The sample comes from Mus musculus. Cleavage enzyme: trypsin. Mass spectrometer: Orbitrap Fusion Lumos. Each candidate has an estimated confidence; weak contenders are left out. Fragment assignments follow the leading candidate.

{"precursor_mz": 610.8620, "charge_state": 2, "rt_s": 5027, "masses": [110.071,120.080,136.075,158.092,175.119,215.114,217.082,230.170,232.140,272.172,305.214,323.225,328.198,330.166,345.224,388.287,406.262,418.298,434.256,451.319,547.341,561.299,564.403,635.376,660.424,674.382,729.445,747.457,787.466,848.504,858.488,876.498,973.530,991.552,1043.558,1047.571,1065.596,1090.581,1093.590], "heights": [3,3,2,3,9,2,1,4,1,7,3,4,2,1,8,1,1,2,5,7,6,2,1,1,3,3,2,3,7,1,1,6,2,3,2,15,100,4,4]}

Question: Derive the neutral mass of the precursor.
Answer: With 1.00728 as the proton mass, (m/z − 1.00728) × 2 = 1219.709 Da.

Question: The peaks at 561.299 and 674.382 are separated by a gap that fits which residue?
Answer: The distance between the peaks is 113.083, which fits the residue mass of leucine or isoleucine (L/I), 113.084.

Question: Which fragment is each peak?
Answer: 158.092 = y1-NH3; 175.119 = y1; 215.114 = y2-NH3; 232.140 = y2; 305.214 = intact tag; 328.198 = y3-NH3; 330.166 = internal-LSE; 345.224 = y3; 406.262 = a1; 434.256 = b1; 547.341 = b2; 561.299 = y5; 660.424 = b3; 674.382 = y6; 729.445 = b4-H2O; 747.457 = b4; 787.466 = y7; 848.504 = a5; 858.488 = b5-H2O; 876.498 = b5

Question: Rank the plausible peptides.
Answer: [TMTpro]-EILSELGR, 99%

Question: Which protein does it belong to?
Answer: Stalled ribosome sensor GCN1 (Gcn1, E9PVA8), residues 28 to 35.